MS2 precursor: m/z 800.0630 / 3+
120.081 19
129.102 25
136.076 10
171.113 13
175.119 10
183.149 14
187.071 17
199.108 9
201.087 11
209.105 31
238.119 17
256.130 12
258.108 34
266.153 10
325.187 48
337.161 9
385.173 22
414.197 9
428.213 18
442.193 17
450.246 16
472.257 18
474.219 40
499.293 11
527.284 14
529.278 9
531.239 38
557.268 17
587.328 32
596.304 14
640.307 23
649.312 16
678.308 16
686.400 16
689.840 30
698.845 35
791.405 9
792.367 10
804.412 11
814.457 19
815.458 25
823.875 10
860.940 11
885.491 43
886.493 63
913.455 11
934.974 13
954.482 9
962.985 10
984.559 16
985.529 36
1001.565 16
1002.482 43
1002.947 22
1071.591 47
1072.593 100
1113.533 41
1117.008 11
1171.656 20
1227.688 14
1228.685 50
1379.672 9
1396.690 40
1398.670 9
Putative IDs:
* AHGAIKDYEQPSVPINFGPTGEA (confidence 0.90)
PTMs: none
Elemental formula: C107H160N28O35
Error: +3.0 ppm
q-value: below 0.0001
Organism: Cellulophaga lytica
Stretches of unproven order: A1-H2, G3-A4, K6-Q10, P11-S12, P14-N16, P19-A23
Ion assignments:
120.081 19 F immonium
129.102 25 none
136.076 10 Y immonium
171.113 13 none
175.119 10 none
183.149 14 none
187.071 17 none
199.108 9 none
201.087 11 y2-H2O
209.105 31 b2
238.119 17 GPT-H2O internal
256.130 12 GPT internal
258.108 34 y3-H2O
266.153 10 none
325.187 48 PIN internal
337.161 9 b4
385.173 22 PTGE internal
414.197 9 none
428.213 18 none
442.193 17 EQPS internal
450.246 16 b5
472.257 18 PINF internal
474.219 40 y5
499.293 11 none
527.284 14 none
529.278 9 PINFG internal
531.239 38 y6
557.268 17 b10 2+
587.328 32 none
596.304 14 none
640.307 23 b12-H2O 2+
649.312 16 b12 2+
678.308 16 y7
686.400 16 none
689.840 30 b13-H2O 2+
698.845 35 b13 2+
791.405 9 none
792.367 10 none
804.412 11 none
814.457 19 none
815.458 25 none
823.875 10 none
860.940 11 b16 2+
885.491 43 none
886.493 63 none
913.455 11 none
934.974 13 none
954.482 9 b18-NH3 2+
962.985 10 b18 2+
984.559 16 none
985.529 36 none
1001.565 16 none
1002.482 43 y10
1002.947 22 none
1071.591 47 none
1072.593 100 none
1113.533 41 b10
1117.008 11 none
1171.656 20 none
1227.688 14 none
1228.685 50 none
1379.672 9 b13-NH3
1396.690 40 b13
1398.670 9 none

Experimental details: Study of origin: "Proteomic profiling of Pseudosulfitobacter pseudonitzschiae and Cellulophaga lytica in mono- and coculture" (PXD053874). Species listed for the study: Cellulophaga lytica and Pseudosulfitobacter pseudonitzschiae. Sample details: material: cells from agar colonies; medium: RMAR agar (1.2% agar). Proteins were subjected to digestion with trypsin. Fragmentation by HCD; spectra measured on Orbitrap Exploris 480.